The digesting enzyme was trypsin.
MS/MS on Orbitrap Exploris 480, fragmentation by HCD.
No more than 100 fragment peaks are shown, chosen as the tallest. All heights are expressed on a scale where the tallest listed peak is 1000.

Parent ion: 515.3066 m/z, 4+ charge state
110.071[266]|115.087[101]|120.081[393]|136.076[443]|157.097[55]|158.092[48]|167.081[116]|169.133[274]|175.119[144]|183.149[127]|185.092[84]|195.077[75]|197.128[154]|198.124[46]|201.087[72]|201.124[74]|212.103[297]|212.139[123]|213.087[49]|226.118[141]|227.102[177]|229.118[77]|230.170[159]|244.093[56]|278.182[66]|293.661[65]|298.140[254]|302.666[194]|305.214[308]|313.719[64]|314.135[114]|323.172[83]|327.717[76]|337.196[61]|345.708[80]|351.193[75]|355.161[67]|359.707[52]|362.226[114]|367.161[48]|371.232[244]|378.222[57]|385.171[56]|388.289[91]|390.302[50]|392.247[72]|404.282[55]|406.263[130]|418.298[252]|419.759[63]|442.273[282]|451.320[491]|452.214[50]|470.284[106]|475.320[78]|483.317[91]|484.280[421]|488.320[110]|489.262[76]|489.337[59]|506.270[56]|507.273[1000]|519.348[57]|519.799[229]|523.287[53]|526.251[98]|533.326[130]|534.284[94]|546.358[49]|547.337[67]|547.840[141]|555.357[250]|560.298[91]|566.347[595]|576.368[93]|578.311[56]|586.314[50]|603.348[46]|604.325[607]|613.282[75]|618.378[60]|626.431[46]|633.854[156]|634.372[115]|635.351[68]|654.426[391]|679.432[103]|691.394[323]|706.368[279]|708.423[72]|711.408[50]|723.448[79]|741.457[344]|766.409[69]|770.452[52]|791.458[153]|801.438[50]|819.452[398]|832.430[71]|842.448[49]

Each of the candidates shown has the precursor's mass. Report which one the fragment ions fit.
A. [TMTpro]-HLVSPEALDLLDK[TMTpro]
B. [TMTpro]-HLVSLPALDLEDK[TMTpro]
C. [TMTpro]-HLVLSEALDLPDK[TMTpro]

A; [TMTpro]-HLVSPEALDLLDK[TMTpro]. Matched b and y ion counts: 14 for A, 9 for B and 7 for C.

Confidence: confident
What each peak is: imm H (110.071), b2++ (278.182), int PEA (298.140), intact tag (305.214), int SPE (314.135), b3++ (327.717), b4-H2O++ (362.226), b4++ (371.232), int SPEA (385.171), b5++ (419.759), b1 (442.273), y1 (451.320), b6++ (484.280), b7++ (519.799), int PEALD (526.251), b2 (555.357), y2 (566.347), a3 (626.431), b9++ (633.854), b3 (654.426), y3 (679.432), b4-H2O (723.448), b4 (741.457)